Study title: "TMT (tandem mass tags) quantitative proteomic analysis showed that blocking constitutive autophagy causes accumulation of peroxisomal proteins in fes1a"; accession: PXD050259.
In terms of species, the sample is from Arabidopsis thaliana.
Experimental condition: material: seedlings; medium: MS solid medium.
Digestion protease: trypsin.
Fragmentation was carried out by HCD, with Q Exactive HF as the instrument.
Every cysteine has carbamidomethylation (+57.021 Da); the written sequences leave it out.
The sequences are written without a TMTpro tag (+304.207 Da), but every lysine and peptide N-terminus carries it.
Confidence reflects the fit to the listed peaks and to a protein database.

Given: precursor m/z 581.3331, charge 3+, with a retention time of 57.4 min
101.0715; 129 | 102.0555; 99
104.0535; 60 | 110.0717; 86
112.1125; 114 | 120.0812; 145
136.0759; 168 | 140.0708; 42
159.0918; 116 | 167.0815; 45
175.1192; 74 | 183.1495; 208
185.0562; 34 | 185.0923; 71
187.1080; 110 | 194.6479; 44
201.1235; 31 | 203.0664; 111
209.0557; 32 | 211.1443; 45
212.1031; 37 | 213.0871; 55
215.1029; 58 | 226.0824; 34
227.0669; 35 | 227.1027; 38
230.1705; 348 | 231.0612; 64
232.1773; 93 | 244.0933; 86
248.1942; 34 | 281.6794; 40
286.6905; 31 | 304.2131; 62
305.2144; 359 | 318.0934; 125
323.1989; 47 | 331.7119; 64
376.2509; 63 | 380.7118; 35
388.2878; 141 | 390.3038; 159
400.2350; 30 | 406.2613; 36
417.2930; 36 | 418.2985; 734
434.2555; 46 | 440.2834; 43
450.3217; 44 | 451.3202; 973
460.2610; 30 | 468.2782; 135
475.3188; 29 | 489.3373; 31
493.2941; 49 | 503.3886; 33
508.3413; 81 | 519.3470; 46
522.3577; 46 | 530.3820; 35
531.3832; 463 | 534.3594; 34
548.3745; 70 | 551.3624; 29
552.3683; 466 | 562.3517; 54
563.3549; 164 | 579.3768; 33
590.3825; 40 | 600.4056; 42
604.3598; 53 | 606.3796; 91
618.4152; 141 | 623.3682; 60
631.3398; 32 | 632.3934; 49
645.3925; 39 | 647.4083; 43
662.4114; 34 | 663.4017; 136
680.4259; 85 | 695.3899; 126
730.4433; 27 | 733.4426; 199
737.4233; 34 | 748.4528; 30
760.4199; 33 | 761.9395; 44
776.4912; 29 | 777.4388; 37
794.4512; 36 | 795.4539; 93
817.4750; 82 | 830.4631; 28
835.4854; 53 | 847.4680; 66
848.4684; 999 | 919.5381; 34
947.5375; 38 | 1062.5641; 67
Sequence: LLSDDVDQTK, probability 0.99
PTMs: only the fixed ones
Molecular formula: C63[13C]14H130N14[15N]4O26
Share of listed intensity explained: 57%
Cleavages seen: 9 of 9
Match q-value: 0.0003
Order not fixed by the main ion series: none
Peak labels: imm. Q at 101.0715, int. SD-H2O at 185.0562, int. DV-CO at 187.1080, int. LS at 201.1235, int. SD at 203.0664, int. DV at 215.1029, int. DD at 231.0612, int. DQ at 244.0933, cleaved tag at 305.2144, int. SDD at 318.0934, y3-H2O^2 at 331.7119, a1 at 390.3038, b1 at 418.2985, y1 at 451.3202, a2 at 503.3886, b2 at 531.3832, y2-H2O at 534.3594, y2 at 552.3683, b3-H2O at 600.4056, b3 at 618.4152, y3-H2O at 662.4114, y3-NH3 at 663.4017, y3 at 680.4259, b4 at 733.4426, y4-H2O at 777.4388, y4 at 795.4539, b5-H2O at 830.4631, b5 at 848.4684, a6 at 919.5381, b6 at 947.5375, b7 at 1062.5641